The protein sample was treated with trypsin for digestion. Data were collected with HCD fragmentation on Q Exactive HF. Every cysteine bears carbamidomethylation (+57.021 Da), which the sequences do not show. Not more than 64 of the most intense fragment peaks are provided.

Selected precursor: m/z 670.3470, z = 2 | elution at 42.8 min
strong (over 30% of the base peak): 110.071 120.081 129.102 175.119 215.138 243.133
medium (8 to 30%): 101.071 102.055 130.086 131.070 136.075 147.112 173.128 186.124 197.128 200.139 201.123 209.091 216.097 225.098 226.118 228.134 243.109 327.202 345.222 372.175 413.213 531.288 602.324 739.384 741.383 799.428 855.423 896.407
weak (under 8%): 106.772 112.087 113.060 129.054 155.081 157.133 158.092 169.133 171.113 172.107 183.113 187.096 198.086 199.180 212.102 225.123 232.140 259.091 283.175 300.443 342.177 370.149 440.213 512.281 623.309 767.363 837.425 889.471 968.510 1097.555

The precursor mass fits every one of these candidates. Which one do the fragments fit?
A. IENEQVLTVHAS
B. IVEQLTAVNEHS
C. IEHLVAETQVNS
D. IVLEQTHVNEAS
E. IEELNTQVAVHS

Answer: E
b and y ions with a match: 3 for A, 1 for B, 2 for C, 0 for D and 10 for E.

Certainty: 0.99
Ion assignments:
101.071 → Q immonium
102.055 → E immonium
110.071 → H immonium
215.138 → a_2
225.098 → y_2-H2O
225.123 → b_2-H2O
243.109 → y_2
243.133 → b_2
342.177 → y_3
372.175 → b_3
413.213 → y_4
512.281 → y_5
623.309 → y_6-NH3
741.383 → y_7
837.425 → y_8-H2O
855.423 → y_8
968.510 → y_9
1097.555 → y_10